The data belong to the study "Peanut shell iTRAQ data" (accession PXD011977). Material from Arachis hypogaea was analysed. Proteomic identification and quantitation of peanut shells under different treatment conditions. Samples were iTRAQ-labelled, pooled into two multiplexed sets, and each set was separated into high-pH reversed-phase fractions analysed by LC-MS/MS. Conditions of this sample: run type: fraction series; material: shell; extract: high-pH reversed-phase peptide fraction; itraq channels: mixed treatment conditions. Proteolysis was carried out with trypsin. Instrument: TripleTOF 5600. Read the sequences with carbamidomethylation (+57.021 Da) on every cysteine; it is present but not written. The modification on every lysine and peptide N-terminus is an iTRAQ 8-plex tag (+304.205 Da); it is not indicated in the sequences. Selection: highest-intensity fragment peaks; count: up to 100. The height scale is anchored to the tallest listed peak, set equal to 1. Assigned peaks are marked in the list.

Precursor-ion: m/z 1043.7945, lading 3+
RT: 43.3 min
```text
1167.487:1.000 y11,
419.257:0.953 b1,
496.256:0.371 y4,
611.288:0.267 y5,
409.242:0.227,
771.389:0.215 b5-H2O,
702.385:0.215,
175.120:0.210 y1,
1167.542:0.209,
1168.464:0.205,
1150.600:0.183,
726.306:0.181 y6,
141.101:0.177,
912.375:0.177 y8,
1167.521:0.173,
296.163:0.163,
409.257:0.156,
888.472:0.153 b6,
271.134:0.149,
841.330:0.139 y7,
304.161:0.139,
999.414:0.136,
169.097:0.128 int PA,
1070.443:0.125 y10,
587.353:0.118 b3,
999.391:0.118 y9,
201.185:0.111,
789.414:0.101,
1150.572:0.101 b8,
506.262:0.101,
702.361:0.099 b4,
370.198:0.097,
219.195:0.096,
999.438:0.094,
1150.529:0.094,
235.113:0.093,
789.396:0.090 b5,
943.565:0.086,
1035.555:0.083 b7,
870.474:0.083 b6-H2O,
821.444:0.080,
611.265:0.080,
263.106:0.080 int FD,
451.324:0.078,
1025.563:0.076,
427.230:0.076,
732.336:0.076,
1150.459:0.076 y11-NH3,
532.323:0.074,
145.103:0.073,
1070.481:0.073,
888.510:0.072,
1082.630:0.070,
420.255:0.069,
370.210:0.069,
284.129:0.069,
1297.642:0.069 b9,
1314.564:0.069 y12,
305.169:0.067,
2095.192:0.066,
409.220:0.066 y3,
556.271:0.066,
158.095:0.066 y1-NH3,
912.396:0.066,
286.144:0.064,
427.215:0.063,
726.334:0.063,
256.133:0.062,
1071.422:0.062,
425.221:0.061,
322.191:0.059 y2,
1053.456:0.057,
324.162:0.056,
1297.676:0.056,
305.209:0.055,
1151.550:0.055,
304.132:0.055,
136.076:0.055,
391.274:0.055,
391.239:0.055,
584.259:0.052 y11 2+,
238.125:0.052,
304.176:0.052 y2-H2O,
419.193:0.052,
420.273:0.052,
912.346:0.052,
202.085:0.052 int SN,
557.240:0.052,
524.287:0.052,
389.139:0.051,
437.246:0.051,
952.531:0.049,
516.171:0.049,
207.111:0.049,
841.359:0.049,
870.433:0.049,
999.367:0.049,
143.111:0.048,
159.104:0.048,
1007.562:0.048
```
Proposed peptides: {"NPADSVFDFSNDDSFPASADDDSSFR": "99%"}
Mods: only the fixed ones; Calculated monoisotopic mass: 3128.3426 Da; Precursor error: +6.1 ppm; Protein's organism: Arachis hypogaea; Precursor neutral mass: 3128.362 Da